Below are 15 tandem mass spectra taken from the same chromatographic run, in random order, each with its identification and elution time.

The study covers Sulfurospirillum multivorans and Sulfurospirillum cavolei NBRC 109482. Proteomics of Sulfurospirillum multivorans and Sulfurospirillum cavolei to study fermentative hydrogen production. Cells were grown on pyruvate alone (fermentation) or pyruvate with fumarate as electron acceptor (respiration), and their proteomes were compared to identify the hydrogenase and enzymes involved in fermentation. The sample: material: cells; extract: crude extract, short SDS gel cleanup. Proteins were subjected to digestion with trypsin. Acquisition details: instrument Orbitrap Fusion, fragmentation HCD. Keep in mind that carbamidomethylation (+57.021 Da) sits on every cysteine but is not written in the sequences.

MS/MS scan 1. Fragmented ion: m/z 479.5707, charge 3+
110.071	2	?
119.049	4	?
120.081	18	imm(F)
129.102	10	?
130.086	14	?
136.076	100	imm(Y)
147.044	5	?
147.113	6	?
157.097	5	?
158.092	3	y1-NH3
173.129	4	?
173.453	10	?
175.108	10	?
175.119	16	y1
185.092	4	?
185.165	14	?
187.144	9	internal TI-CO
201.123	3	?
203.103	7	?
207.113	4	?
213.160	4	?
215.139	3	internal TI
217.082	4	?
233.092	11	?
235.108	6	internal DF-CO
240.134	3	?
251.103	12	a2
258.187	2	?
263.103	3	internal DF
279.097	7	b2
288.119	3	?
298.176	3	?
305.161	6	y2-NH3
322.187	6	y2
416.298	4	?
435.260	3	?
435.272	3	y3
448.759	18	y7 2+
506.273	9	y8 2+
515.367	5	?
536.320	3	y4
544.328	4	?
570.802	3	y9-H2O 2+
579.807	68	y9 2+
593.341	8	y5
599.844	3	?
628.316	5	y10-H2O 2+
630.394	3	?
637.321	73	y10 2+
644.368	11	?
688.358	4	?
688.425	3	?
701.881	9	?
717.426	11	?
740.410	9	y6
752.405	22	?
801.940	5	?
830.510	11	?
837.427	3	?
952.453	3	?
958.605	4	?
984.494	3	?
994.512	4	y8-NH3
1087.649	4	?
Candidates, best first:
* YDFDRFGTIFR [near certain, 99%]
Elution time: 63.2 minutes

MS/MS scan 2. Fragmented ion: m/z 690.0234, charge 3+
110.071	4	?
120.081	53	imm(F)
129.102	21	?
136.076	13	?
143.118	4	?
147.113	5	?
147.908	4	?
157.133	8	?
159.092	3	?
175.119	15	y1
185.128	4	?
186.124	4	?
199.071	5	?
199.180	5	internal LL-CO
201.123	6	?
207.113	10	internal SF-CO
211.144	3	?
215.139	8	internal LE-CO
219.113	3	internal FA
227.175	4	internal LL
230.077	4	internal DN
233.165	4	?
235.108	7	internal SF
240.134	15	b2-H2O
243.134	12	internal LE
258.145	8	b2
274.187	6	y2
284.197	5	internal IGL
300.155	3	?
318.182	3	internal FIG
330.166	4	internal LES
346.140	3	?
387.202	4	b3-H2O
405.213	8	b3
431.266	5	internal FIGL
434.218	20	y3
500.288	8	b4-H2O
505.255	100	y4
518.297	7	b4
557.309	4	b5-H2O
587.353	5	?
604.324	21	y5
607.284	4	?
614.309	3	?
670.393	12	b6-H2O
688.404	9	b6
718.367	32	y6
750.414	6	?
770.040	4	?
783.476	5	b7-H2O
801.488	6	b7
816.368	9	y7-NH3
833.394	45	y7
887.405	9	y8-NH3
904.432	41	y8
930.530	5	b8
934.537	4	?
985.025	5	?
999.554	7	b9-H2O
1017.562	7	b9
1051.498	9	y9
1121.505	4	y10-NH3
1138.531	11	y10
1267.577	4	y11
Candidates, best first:
* EKFIGLLESFADNVACVR [near certain, 99%]
Elution time: 88.7 minutes

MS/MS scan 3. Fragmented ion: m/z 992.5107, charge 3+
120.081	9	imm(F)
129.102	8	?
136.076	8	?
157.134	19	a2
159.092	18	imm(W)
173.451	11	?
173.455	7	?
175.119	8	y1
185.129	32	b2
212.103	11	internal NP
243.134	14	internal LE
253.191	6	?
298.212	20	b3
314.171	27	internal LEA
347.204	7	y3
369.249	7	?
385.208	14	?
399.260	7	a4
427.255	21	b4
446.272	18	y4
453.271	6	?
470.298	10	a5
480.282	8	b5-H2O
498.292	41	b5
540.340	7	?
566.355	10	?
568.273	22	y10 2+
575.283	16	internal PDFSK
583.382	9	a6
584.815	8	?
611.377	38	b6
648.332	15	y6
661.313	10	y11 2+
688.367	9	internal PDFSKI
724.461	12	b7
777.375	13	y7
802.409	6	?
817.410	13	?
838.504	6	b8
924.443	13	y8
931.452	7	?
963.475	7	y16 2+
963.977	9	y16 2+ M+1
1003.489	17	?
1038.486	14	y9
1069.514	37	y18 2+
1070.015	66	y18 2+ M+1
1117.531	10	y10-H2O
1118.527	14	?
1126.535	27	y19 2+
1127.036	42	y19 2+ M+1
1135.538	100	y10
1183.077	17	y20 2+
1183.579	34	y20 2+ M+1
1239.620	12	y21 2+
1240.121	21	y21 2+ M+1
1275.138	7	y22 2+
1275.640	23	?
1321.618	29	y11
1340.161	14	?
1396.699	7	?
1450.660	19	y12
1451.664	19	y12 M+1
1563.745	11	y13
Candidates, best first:
* ALLEALLNPDFSKIEWPNFESDVATR [near certain, 99%]
Elution time: 93.4 minutes

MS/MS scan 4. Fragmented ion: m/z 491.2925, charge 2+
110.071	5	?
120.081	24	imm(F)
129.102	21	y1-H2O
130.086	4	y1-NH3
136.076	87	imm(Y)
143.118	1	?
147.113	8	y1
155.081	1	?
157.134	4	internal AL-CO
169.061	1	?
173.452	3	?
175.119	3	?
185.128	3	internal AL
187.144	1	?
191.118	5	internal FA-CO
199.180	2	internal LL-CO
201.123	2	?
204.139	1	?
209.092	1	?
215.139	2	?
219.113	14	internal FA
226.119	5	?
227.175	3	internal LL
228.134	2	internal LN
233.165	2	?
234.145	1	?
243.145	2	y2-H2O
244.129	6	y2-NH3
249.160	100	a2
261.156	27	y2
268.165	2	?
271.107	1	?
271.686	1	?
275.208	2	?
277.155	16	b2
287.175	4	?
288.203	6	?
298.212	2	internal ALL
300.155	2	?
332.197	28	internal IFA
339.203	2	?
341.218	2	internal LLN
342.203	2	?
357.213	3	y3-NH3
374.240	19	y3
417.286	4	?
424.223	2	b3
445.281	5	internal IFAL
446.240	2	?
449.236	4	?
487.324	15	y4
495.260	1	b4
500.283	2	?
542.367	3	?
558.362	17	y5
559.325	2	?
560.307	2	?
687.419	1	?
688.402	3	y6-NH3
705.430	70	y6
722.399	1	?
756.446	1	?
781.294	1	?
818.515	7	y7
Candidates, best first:
* YIFALLNK [near certain, 99%]
Elution time: 61.1 minutes

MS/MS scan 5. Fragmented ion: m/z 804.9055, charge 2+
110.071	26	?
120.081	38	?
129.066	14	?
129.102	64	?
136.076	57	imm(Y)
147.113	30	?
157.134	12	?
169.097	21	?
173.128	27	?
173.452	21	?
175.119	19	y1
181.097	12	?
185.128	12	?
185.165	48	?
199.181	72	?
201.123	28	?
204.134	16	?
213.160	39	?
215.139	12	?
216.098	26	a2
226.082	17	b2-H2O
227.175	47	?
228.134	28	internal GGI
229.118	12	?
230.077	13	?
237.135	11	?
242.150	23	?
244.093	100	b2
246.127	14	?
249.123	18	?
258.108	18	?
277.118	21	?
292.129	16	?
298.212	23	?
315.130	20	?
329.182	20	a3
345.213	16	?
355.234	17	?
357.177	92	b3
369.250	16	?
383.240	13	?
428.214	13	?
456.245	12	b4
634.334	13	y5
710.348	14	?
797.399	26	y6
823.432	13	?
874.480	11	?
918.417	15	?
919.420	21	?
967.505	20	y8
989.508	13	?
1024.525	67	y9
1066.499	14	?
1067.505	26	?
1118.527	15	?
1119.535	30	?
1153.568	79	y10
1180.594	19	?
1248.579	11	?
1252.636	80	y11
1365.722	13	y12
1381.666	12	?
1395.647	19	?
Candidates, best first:
* NEIVEGGIYMQVTR [near certain, 99%]
Elution time: 54.3 minutes

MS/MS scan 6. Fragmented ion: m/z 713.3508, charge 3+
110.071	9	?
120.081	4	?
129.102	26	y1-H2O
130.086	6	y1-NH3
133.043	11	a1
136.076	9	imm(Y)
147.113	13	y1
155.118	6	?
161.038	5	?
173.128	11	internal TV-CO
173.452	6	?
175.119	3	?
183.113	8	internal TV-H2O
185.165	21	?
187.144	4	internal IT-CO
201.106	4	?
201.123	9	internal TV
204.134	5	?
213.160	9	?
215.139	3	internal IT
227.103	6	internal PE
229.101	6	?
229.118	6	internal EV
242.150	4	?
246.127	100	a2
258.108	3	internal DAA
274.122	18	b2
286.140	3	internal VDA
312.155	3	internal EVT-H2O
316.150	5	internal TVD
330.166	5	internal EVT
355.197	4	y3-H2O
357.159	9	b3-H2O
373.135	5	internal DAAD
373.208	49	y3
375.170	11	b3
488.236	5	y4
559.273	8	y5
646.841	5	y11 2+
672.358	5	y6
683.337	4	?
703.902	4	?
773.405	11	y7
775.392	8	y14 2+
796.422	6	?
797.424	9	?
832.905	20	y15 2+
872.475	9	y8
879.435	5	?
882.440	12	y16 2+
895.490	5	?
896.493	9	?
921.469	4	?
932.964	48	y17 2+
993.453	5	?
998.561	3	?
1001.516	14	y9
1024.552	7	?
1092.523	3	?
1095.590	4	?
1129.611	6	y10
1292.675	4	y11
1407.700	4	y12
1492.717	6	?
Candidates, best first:
* CITVDAADYKEVTIADPEK [near certain, 99%]
Elution time: 50.5 minutes

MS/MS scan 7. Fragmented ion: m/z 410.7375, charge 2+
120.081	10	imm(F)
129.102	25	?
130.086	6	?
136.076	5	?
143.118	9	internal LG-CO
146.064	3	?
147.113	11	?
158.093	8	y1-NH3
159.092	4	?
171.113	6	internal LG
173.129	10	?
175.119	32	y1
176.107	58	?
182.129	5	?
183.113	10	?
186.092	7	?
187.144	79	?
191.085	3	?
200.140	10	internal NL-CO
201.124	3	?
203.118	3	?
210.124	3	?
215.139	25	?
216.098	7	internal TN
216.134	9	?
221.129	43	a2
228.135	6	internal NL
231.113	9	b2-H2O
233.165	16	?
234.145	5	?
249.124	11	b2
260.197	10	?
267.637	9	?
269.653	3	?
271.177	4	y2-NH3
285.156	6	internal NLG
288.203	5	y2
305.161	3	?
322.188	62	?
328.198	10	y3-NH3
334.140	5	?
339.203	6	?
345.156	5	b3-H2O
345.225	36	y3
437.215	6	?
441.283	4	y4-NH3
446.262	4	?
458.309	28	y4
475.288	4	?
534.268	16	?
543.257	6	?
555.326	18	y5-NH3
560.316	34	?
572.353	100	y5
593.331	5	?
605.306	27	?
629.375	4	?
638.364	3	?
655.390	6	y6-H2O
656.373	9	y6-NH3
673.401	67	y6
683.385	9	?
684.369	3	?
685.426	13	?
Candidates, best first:
* FTNLGIR [near certain, 99%]
Elution time: 33.7 minutes

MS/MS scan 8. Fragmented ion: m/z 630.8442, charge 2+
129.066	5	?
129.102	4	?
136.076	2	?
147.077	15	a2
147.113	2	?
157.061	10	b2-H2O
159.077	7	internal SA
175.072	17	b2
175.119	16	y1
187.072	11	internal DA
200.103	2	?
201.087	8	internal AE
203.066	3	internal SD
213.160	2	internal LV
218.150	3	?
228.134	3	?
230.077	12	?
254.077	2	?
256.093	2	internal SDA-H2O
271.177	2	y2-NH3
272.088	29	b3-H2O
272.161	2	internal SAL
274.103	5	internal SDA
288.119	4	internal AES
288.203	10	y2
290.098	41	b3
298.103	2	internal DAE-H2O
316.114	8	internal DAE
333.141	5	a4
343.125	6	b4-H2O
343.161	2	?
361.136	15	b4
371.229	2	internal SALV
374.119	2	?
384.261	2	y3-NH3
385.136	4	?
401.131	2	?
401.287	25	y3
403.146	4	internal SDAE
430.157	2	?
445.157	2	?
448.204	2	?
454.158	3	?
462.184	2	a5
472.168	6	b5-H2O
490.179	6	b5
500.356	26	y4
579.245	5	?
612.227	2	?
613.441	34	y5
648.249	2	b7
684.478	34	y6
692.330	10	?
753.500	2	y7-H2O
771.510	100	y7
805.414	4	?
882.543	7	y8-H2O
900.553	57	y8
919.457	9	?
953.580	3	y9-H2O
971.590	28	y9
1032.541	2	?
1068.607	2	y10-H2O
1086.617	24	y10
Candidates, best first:
* SSDAESALVLIR [near certain, 99%]
Elution time: 53.6 minutes

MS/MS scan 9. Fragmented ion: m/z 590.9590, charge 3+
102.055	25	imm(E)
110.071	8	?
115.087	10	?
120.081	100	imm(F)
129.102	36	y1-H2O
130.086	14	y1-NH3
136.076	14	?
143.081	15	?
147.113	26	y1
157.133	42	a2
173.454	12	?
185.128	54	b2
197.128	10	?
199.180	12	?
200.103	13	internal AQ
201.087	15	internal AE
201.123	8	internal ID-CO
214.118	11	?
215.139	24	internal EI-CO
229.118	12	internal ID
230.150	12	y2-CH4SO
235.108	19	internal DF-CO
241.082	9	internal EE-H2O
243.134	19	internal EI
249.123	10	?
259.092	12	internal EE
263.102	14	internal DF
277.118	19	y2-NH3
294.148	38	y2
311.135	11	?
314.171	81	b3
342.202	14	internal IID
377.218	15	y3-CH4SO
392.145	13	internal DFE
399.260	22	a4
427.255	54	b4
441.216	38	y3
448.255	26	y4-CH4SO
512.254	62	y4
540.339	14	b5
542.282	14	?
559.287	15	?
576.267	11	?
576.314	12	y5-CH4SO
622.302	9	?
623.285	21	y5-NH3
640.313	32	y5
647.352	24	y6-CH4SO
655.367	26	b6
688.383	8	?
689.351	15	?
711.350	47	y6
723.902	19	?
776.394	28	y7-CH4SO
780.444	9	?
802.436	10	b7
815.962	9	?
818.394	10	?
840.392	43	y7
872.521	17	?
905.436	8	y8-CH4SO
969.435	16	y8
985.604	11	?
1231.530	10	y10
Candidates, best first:
* LAEIIDFEEAQAFM[+15.9949]K [near certain, 99%]
Elution time: 69.8 minutes

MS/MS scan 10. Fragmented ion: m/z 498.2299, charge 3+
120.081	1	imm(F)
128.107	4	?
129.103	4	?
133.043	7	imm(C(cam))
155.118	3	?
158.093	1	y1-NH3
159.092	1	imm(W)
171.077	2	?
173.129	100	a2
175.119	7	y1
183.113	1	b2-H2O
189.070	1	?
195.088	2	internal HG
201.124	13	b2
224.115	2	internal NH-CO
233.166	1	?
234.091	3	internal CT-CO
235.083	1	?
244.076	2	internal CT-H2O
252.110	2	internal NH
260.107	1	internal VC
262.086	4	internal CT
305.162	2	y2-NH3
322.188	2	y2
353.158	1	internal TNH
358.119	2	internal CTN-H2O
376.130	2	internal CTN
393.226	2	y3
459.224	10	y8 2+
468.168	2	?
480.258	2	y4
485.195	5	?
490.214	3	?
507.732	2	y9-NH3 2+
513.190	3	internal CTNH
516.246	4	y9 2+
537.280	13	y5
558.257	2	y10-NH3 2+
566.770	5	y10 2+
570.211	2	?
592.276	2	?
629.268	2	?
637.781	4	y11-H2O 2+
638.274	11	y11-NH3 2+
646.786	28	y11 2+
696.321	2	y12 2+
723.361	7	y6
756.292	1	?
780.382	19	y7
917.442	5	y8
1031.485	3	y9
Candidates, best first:
* TVCTNHGWGSAFR [near certain, 99%]
Elution time: 36.1 minutes

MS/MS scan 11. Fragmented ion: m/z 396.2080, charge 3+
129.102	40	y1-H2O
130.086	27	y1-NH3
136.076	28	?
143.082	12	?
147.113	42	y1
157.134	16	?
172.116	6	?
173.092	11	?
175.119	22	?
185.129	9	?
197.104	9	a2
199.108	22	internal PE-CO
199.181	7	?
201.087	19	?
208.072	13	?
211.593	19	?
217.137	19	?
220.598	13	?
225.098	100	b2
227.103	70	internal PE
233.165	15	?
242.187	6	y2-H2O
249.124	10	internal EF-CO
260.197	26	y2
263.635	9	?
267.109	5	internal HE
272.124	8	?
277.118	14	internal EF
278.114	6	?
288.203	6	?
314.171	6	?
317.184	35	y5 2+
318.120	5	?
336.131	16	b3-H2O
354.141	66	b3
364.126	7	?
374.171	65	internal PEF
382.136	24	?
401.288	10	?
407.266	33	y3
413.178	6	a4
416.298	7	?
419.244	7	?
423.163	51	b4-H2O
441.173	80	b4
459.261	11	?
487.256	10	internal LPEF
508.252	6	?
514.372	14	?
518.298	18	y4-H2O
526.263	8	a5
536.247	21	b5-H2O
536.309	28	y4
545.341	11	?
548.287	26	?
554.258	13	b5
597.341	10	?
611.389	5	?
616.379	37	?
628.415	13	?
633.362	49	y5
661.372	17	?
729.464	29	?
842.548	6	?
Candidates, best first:
* SHESLPEFLK [near certain, 99%]
Elution time: 41.5 minutes

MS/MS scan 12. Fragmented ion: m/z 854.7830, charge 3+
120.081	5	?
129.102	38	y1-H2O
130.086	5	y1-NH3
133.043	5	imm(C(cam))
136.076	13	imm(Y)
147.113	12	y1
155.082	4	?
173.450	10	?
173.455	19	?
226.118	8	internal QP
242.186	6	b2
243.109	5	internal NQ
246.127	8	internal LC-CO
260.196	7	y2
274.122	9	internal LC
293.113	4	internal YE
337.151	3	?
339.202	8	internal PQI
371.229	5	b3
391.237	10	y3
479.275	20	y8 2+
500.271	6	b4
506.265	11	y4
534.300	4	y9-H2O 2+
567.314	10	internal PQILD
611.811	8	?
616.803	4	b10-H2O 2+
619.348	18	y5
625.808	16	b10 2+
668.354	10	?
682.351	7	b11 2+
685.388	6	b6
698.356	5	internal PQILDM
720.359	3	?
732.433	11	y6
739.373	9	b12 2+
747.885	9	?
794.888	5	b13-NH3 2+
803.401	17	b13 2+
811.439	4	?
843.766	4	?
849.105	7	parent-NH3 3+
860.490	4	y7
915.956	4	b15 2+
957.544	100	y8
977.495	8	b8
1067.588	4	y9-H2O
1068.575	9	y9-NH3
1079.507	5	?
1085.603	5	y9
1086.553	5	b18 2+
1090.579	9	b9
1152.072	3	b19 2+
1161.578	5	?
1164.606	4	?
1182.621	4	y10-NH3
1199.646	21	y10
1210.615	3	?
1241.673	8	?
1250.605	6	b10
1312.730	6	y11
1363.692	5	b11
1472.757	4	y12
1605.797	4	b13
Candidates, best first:
* KLEEGKYELCINQPQILDMLK [near certain, 99%]
Elution time: 68.7 minutes

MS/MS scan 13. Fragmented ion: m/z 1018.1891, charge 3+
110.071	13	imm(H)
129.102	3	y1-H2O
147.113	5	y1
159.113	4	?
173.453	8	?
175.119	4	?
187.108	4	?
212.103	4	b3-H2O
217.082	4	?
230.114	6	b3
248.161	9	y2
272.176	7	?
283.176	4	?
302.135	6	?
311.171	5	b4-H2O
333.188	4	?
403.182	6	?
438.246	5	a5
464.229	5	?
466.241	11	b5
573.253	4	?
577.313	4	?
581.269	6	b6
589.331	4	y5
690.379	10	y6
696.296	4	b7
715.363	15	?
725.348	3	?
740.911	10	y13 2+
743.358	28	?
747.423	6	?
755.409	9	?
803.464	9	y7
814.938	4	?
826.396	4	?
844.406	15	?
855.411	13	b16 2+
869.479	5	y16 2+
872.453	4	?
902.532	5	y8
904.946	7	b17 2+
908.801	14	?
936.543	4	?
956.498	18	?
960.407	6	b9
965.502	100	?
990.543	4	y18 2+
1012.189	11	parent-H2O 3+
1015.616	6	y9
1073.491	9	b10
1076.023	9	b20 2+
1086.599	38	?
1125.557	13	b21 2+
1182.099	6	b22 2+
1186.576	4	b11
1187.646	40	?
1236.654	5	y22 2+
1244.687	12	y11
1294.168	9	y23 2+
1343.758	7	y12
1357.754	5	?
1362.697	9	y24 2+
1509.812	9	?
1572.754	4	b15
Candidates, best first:
* AGTVHDDTYIIESGLHVNDLVITNNLTK [near certain, 99%]
Elution time: 70.0 minutes

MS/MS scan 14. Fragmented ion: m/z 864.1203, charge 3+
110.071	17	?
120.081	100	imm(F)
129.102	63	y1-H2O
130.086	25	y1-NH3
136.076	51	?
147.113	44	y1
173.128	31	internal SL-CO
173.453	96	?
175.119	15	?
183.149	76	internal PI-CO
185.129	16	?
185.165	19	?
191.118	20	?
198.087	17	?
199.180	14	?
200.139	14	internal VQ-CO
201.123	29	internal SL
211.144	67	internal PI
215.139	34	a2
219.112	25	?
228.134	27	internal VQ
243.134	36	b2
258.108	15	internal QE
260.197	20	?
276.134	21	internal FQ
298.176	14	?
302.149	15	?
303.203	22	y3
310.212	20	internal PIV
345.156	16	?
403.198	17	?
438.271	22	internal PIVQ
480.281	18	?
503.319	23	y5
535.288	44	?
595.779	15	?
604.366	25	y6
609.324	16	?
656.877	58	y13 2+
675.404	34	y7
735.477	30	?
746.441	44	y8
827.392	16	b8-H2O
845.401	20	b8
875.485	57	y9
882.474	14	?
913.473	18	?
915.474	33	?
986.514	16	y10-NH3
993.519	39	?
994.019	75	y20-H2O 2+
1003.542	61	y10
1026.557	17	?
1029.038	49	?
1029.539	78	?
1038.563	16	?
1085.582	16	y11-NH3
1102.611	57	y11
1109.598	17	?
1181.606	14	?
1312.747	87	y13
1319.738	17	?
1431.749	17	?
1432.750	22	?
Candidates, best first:
* IETNQTSAFQSAPIVQEAATSLGVK [near certain, 99%]
Likely also present: FATTLAGVGGNAVHLDSLSAVEGYIK (3+), giving 219.11: b2; 260.20: y2; 480.28: y4; 609.32: y5; 1181.61: y11; 1431.75: y13
Elution time: 74.3 minutes

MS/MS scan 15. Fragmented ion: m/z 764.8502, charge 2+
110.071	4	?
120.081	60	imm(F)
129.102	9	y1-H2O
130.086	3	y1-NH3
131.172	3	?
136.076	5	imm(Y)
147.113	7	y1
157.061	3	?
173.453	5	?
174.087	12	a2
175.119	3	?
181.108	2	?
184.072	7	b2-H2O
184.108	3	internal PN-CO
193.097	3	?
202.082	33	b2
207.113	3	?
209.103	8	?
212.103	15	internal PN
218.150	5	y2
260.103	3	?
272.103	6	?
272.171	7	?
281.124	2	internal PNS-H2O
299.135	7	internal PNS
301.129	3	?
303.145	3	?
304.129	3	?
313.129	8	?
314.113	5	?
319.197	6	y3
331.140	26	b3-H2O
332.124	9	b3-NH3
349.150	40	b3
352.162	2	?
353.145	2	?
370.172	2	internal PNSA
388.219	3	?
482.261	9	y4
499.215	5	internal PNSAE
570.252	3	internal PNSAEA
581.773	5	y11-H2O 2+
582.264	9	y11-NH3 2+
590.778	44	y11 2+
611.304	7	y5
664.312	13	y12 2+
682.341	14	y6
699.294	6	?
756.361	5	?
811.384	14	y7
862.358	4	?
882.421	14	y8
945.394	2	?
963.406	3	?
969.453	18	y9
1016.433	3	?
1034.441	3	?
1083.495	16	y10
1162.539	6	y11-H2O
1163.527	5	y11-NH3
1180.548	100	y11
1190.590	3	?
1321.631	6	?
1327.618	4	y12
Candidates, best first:
* NSFPNSAEAEYTAK [near certain, 99%]
Elution time: 34.7 minutes